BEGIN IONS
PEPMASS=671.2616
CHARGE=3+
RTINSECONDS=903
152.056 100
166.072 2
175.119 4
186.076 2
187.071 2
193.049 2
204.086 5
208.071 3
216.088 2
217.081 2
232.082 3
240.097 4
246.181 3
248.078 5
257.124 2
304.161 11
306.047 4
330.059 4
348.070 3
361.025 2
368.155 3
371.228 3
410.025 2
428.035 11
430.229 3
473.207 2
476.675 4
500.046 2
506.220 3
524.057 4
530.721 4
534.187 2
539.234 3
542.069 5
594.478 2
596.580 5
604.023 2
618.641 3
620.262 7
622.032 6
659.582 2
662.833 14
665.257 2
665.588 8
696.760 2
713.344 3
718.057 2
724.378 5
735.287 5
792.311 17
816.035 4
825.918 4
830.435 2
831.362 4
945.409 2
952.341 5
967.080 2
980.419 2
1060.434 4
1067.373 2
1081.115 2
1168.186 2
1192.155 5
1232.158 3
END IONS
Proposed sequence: KLEC[Carbamidomethyl]NGENDC[Carbamidomethyl]GDNSDER
How sure: near certain
Modified residues: carbamidomethylation on C4 and carbamidomethylation on C10; Elemental formula: C74H118N26O36S2; Calculated monoisotopic mass: 2010.7643 Da; Error: -0.7 ppm; Matched intensity: 26%; Order not fixed by the main ion series: K1-E3, C4-E7, S14-D15
Peak labels:
mz,ion
175.12,y1
304.16,y2
506.22,y4
620.26,y5
735.29,y6
792.31,y7
952.34,y8
476.68,y8²⁺
1067.37,y9
534.19,y9²⁺
371.23,b3
831.36,b7
945.41,b8
473.21,b8²⁺
1060.43,b9
530.72,b9²⁺
696.76,b12²⁺
665.26,p-H2O³⁺
665.59,p-NH3³⁺

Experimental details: Proteins were digested with trypsin. Fragmented by HCD.